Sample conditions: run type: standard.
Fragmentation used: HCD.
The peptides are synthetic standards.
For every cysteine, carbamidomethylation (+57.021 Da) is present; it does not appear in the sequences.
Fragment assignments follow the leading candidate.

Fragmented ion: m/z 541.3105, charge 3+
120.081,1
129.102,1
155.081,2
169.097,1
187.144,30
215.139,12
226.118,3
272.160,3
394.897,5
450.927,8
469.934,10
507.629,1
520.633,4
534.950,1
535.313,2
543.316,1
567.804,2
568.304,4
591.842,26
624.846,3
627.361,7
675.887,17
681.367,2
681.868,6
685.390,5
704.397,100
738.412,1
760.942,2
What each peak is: 543.316 = y9++, 591.842 = y10++, 627.361 = y11++, 675.887 = y12++, 450.927 = y12+++, 704.397 = y13++, 469.934 = y13+++, 760.942 = y14++, 507.629 = y14+++, 215.139 = b2, 272.160 = b3, 187.144 = a2, 535.313 = prec-H2O+++, 155.081 = internal-GP, 169.097 = internal-PA, 226.118 = internal-GPA
Top candidate: TLGPAPALCVRTPLR
Conf.: probable
Chemical formula: C71H124N22O19S; Cleavages seen: 6 of 14; Neutral mass: 1620.910 Da; Residues whose order the peaks leave open: A7-R15